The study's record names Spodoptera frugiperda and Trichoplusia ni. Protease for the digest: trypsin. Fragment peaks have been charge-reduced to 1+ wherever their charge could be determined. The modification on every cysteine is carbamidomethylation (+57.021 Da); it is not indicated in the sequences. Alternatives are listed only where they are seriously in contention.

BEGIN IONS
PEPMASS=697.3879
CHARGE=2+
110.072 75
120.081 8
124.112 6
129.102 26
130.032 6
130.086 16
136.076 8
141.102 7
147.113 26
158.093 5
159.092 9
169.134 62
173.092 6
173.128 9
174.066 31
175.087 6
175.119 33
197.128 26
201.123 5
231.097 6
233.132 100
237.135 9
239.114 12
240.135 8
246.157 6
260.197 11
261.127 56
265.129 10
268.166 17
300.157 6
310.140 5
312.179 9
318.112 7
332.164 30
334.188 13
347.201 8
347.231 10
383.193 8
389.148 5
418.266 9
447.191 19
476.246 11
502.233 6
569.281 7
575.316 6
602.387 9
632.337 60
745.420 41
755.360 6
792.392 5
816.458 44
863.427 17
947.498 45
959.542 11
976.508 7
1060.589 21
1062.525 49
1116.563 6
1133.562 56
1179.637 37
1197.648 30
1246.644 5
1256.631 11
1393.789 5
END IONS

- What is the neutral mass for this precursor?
  1392.761 Da, obtained as 2 × (m/z − 1.00728).

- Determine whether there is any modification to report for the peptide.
  No reportable modification.

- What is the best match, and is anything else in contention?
  PVHTELDALASLK - high, 99%

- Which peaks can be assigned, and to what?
  - 147.113: y1
- 260.197: y2
- 347.231: y3
- 418.266: y4
- 602.387: y6
- 959.542: y9
- 1060.589: y10
- 1197.648: y11
- 197.128: b2
- 334.188: b3
- 792.392: b7
- 863.427: b8
- 976.508: b9
- 129.102: y1-H2O
- 130.086: y1-NH3
- 1179.637: y11-H2O
- 1116.563: b11-H2O
- 169.134: a2
- 300.157: internal LDA
- 110.072: H immonium

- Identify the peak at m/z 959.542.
  m/z 959.542 = y9; the last 9 residues (ELDALASLK), charge 1+.